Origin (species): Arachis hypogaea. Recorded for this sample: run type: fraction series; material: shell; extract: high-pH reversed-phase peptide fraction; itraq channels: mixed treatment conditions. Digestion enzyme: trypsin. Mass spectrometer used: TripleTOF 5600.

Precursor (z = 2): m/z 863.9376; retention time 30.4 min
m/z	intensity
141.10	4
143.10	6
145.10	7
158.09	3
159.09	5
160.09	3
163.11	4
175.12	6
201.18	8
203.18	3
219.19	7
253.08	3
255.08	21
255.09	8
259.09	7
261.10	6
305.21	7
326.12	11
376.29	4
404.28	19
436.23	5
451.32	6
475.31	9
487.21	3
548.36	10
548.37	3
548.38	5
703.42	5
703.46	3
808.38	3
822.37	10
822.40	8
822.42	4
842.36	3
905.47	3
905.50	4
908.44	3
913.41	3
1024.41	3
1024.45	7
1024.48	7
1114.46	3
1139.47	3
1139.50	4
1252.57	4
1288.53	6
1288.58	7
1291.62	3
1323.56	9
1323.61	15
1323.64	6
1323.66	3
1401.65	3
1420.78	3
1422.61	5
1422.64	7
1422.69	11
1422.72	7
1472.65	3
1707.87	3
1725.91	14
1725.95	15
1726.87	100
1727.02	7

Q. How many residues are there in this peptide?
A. The peptide has 13 residues.

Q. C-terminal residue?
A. That is arginine (R).

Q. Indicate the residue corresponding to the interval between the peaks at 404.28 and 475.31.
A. Gap 71.03: alanine (A), residue mass 71.04.

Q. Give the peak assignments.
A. 158.09 y1-17 | 159.09 imm W | 175.12 y1 | 305.21 whole tag | 376.29 a1 | 404.28 b1 | 436.23 y4 | 475.31 b2 | 703.42 b4 | 822.40 y7 | 905.50 b6 | 1024.45 y9 | 1139.47 y10 | 1252.57 y11 | 1323.61 y12 | 1726.87 p

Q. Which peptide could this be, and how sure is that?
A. [+304.2054]-VALDSDAWEFGGR (confident, 99%)

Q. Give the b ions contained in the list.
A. b1, b2, b4 and b6.